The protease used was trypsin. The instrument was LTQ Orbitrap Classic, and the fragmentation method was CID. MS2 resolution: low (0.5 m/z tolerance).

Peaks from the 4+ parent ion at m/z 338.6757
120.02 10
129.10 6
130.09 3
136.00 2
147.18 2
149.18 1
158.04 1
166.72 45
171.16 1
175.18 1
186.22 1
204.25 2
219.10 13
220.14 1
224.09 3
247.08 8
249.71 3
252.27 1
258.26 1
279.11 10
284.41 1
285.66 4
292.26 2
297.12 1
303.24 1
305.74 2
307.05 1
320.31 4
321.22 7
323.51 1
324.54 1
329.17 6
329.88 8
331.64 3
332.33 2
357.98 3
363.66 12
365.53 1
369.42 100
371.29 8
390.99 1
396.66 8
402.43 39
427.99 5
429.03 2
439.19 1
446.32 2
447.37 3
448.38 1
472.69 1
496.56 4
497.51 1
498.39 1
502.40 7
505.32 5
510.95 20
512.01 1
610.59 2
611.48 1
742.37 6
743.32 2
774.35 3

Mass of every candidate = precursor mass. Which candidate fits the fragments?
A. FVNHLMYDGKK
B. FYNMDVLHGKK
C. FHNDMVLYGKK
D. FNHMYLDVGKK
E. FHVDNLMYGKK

A. The matched b and y ions number 21 for A, 5 for B, 7 for C, 7 for D and 11 for E.

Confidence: 99%
Explained peaks: y9+++ = 369.42, y3++ = 166.72, y10+++ = 402.43, b8++ = 510.95, a2+ = 219.10, F immonium = 120.02, b2+ = 247.08, y6++ = 371.29, b6+ = 742.37, y7++ = 427.99, y4++ = 224.09, y4+ = 447.37, b4++ = 249.71, y1+ = 147.18, y5++ = 305.74, b6+ M+1 = 743.32, y4+ M+1 = 448.38